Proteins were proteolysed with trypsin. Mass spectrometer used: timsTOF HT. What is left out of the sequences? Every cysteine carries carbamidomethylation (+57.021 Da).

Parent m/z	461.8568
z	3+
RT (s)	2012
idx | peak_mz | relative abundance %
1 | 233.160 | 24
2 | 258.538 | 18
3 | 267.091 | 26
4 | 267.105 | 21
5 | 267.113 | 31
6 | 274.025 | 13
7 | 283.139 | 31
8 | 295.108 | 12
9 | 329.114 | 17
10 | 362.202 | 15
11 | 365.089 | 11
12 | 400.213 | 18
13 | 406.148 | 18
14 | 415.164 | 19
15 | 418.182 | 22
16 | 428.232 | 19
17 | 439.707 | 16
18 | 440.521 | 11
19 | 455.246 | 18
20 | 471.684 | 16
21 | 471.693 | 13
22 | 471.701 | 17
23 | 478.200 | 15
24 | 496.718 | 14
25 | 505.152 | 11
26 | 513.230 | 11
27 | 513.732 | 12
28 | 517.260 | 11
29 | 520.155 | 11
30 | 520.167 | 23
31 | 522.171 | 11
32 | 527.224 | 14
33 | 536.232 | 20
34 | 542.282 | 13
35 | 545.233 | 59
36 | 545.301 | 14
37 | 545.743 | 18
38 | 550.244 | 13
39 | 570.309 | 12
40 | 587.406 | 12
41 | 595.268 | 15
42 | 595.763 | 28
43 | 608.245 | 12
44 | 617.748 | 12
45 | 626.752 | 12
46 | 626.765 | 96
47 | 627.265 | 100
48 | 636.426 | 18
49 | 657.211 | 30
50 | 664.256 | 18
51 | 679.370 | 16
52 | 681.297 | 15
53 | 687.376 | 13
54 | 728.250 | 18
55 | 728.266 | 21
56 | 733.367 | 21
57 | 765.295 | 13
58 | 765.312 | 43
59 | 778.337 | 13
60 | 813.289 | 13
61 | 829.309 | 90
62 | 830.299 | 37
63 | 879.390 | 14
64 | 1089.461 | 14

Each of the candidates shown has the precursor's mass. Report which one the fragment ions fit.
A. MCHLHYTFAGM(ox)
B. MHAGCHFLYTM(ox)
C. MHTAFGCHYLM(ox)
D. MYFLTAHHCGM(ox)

Option D. Matches among the b and y ions: 2 for A, 2 for B, 2 for C and 11 for D.

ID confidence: 0.85
Lower-ranked matches: MYFLTAHH(ox)CGM (confidence 0.15)
What each peak is for the leading candidate: y10^2+i (627.265); y10^2 (626.765); y7 (829.309); y9^2 (545.233); y7-64 (765.312); a2 (267.113); y5 (657.211); y4 (520.167); y10^3 (418.182); y6 (728.266); y9-18^2 (536.232); y7^2 (415.164); y7-18^2 (406.148); y5^2 (329.114); y8^2 (471.701); y9 (1089.461); b2 (295.108); y10-18^2 (617.748)